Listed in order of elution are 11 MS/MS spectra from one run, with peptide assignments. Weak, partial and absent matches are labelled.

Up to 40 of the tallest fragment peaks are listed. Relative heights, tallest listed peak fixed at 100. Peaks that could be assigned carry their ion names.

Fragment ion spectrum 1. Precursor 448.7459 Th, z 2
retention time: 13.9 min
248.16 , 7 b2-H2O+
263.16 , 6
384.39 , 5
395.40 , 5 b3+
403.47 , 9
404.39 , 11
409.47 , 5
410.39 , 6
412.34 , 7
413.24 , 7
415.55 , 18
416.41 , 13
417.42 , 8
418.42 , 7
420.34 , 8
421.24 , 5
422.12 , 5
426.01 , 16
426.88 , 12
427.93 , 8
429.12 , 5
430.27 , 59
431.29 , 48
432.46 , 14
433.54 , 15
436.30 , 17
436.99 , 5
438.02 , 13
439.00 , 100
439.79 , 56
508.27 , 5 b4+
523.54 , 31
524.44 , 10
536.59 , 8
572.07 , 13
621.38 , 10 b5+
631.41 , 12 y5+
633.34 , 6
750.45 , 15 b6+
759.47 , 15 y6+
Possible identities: {"HQELLQ[+0.9840]K": "toss-up", "YRTSLEK": "long shot"}
The evidence is split between these peptides.
Measured neutral mass: 895.477 Da

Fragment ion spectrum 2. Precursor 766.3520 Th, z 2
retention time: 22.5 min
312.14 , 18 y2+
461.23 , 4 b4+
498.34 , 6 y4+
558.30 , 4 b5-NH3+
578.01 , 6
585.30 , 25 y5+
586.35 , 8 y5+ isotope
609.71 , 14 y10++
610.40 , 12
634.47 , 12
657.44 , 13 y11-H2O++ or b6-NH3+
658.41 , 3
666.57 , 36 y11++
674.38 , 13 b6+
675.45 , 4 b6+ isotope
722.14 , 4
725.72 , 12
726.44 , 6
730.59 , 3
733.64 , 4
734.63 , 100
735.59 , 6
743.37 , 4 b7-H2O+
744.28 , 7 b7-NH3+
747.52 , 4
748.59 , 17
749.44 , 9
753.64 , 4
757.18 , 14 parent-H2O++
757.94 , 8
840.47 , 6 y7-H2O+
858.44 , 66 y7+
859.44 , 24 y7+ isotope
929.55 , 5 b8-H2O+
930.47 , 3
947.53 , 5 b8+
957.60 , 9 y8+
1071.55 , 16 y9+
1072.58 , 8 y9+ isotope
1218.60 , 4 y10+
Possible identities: {"AQ[+0.9840]IM[+15.9949]NVSWSADHR": "very likely"}
Explained intensity: 59%; Bond coverage: 8 of 12; Taxon: Homo sapiens; Measured neutral mass: 1530.689 Da; Stretches of unproven order: A1-Q2, S7-W8, A10-D11, H12-R13

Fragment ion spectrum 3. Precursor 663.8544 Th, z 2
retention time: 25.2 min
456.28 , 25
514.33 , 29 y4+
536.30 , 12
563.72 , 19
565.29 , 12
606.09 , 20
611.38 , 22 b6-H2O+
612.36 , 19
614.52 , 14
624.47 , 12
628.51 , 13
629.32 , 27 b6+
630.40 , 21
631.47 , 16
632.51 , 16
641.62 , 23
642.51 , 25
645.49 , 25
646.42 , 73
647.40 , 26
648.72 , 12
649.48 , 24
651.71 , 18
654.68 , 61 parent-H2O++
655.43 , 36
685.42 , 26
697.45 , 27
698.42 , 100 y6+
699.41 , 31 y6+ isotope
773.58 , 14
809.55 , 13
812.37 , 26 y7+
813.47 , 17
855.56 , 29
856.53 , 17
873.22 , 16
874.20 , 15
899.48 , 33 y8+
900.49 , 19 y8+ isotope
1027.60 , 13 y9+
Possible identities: {"LSVQSNPSPQ[+0.9840]LR": "very likely"}
Explained intensity: 36%; Bond coverage: 5 of 11; Measured neutral mass: 1325.694 Da; Stretches of unproven order: L1-V3, P7-S8, P9-R12

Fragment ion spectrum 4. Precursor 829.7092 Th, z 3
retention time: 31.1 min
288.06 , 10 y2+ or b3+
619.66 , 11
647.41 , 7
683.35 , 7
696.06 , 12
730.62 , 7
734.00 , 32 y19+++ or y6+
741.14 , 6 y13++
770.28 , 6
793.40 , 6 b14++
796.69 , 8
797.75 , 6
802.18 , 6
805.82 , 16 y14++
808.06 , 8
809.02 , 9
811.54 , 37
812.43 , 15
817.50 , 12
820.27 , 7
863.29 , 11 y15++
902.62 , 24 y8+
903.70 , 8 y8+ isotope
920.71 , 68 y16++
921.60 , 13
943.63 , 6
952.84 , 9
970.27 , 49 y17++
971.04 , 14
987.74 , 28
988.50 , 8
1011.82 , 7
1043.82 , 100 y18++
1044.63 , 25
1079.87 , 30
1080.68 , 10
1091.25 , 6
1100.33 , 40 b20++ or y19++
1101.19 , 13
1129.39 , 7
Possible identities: {"ASEIM[+15.9949]VDDEELAQ[+0.9840]HPATTEDIR": "likely"}
Measured neutral mass: 2486.106 Da

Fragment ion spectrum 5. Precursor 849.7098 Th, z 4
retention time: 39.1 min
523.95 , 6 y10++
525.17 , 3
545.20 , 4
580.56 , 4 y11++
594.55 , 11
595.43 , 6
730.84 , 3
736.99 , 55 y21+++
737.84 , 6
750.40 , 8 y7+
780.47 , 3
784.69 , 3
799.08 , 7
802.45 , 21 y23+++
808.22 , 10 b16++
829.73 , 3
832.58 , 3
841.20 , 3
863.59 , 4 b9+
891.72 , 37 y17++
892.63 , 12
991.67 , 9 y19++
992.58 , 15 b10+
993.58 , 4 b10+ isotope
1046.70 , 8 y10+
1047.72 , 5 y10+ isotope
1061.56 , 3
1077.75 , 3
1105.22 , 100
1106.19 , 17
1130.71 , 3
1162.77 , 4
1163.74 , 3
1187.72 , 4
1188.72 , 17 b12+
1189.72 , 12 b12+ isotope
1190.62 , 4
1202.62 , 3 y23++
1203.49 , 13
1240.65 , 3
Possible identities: {"VLGKPEPAAQ[+0.9840]PVPESLPGEPEILPQAPANAHLK": "toss-up", "VLGKPEPAAQPVPESLPGEPEILPQAPAN[+0.9840]AHLK": "long shot", "VLGKPEPAAQPVPESLPGEPEILPQ[+0.9840]APANAHLK": "long shot"}
Localization is not certain.
Measured neutral mass: 3394.810 Da

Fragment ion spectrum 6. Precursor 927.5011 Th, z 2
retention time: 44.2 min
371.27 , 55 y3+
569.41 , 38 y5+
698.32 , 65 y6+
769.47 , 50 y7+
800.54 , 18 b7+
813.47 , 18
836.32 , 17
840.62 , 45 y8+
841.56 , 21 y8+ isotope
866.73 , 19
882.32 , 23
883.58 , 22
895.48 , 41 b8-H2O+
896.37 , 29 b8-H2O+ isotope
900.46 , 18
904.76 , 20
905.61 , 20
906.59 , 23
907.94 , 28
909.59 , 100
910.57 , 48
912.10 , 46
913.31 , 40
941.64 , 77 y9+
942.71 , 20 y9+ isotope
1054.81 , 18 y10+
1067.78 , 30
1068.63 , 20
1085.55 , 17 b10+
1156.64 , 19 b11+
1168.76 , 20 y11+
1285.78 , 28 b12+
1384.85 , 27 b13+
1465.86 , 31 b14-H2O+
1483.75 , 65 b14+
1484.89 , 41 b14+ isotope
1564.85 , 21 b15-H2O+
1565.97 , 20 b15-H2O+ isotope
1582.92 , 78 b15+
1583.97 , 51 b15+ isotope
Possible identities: {"TVN[+0.9840]ELQNLTAAEVVVPR": "toss-up", "TVNELQ[+0.9840]NLTAAEVVVPR": "toss-up"}
Localization is not certain.
Taxon: Homo sapiens; Measured neutral mass: 1852.988 Da

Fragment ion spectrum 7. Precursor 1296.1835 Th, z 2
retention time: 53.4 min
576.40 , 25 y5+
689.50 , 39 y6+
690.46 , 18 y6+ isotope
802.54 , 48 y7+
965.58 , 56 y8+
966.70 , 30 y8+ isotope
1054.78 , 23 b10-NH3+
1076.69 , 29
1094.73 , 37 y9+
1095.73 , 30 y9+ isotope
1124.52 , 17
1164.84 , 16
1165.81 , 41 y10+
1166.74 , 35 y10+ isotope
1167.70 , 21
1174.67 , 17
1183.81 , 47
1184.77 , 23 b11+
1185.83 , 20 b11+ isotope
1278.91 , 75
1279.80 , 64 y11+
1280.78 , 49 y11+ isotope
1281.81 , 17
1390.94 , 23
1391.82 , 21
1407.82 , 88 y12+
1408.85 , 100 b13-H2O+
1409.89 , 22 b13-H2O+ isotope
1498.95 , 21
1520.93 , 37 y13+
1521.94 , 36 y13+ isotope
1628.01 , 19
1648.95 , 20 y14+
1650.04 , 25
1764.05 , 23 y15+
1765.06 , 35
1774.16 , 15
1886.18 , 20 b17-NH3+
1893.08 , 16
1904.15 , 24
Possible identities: {"IITITGTQDQIQNAQ[+0.9840]YLLQ[+0.9840]NSVK": "toss-up", "IITITGTQDQIQNAQ[+0.9840]YLLQN[+0.9840]SVK": "long shot", "IITITGTQDQIQN[+0.9840]AQYLLQ[+0.9840]NSVK": "long shot", "IITITGTQDQIQN[+0.9840]AQYLLQN[+0.9840]SVK": "long shot"}
Localization is not certain.
Taxon: Homo sapiens; Measured neutral mass: 2590.352 Da

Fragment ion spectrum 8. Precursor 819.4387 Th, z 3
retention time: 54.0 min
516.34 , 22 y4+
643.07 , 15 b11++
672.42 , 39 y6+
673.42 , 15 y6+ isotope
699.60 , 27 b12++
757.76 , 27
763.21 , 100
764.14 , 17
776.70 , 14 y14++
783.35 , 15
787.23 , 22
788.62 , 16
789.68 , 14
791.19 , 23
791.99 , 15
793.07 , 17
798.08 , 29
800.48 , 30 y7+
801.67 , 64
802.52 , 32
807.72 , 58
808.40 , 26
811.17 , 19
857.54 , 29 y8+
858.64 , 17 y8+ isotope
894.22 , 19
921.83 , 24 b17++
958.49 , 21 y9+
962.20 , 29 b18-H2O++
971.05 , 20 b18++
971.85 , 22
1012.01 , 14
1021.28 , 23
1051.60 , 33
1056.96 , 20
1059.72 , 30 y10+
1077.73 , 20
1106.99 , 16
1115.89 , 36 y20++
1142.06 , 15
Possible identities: {"LLQ[+0.9840]YSDALEHLLTTGQGVVLER": "toss-up"}
Measured neutral mass: 2455.294 Da

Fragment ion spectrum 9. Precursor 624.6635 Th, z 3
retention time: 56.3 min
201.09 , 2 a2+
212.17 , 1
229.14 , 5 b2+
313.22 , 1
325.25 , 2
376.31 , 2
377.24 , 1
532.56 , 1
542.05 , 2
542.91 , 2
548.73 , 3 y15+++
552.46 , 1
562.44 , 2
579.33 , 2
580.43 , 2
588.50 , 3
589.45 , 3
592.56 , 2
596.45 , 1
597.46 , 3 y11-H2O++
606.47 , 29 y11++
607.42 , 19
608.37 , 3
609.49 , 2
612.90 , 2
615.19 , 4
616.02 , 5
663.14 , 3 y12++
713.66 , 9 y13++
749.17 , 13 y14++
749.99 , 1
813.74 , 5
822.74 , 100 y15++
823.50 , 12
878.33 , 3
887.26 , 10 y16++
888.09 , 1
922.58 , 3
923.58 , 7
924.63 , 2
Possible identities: {"VEFATLQ[+0.9840]EALAHALTEK": "likely"}
Measured neutral mass: 1870.969 Da

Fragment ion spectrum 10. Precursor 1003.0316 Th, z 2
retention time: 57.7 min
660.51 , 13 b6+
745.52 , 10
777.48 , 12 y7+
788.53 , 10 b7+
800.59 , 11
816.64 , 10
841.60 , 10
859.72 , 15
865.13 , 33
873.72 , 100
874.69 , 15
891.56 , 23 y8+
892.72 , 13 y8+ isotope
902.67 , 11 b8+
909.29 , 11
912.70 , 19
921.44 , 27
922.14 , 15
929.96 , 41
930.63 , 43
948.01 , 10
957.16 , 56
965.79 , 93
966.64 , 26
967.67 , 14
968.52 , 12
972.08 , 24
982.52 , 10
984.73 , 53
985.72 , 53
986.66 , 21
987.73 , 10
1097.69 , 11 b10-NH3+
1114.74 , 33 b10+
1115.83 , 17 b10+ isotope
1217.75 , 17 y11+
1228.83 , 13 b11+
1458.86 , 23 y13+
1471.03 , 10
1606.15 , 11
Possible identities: {"TNIAFLQNVLNNQQFLAG": "very likely"}
Explained intensity: 20%; Bond coverage: 6 of 17; Taxon: Homo sapiens; Measured neutral mass: 2004.049 Da; Stretches of unproven order: T1-F5, V9-L10, N12-G18

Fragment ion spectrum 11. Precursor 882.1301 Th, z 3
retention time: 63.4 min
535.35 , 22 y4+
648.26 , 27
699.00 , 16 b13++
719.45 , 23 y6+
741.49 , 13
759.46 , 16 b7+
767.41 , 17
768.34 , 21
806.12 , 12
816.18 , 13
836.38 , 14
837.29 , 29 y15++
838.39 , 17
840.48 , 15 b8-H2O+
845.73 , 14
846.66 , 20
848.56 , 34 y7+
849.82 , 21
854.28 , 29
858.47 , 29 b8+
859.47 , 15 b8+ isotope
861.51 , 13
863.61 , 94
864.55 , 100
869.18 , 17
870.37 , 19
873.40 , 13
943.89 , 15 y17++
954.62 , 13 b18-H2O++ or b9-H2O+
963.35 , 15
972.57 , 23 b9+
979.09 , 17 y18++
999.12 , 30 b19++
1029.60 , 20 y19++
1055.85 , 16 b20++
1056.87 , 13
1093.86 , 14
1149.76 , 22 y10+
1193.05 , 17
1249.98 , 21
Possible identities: {"EISQETAVNPVDIVSTLQ[+0.9840]ALQM[+15.9949]LK": "very likely"}
Explained intensity: 39%; Bond coverage: 11 of 23; Taxon: Homo sapiens; Measured neutral mass: 2643.368 Da; Stretches of unproven order: E1-E5, P10-I13, S15-L17, Q21-K24

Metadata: The origin of the sample is Homo sapiens. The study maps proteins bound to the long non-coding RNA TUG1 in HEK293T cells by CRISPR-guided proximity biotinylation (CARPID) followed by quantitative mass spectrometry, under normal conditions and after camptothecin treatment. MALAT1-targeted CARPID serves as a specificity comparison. CARPID: dCasRx-guided biotin ligase labelling of lncRNA-proximal proteins in HEK293T cells, streptavidin enrichment of biotinylated proteins, digestion and quantitative LC-MS/MS. Conditions of this sample: strain: HEK293T; material: cells; treatment: bait: MALAT1-targeting guide RNA; method: CARPID proximity labelling, LC-MS/MS. enzyme=trypsin. Fragment m/z values are accurate only to about 0.5.